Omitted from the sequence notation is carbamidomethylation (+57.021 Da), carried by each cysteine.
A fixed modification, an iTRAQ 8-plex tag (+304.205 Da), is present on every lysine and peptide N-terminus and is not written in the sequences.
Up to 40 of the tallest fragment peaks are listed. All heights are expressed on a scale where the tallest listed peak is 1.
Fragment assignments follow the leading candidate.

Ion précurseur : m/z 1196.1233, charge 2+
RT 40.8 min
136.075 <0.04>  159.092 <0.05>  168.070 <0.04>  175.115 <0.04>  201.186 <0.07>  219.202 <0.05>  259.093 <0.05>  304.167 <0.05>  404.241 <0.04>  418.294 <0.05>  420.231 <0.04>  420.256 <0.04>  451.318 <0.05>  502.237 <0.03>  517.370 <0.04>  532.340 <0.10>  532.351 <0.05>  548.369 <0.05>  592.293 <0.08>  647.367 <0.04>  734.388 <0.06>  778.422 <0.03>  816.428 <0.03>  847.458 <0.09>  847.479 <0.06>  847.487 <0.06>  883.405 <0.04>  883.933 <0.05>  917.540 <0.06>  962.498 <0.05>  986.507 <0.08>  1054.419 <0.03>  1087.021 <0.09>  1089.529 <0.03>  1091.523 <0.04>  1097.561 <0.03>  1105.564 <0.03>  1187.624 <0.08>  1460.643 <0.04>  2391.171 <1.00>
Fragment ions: 592.29 b3, 1187.62 parent-17^2, 986.51 y14^2, 734.39 y6, 847.48 y7, 962.50 y8, 647.37 y5, 1091.52 y9
Sequence: DGDKFEEDISDMIIR
Estimated probability: 0.99
Mods: only the fixed ones; Elemental formula: C89[13C]14H167N25[15N]2O35S; Calculated monoisotopic mass: 2390.2249 Da; Precursor neutral mass: 2390.232 Da; Order taken from the database: G2-D3, K4-E6, D11-R15

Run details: The sample derives from Arachis hypogaea. Conditions of this sample: run type: fraction series; material: shell; extract: high-pH reversed-phase peptide fraction; itraq channels: mixed treatment conditions. The proteins had been digested by trypsin. Acquired on TripleTOF 5600.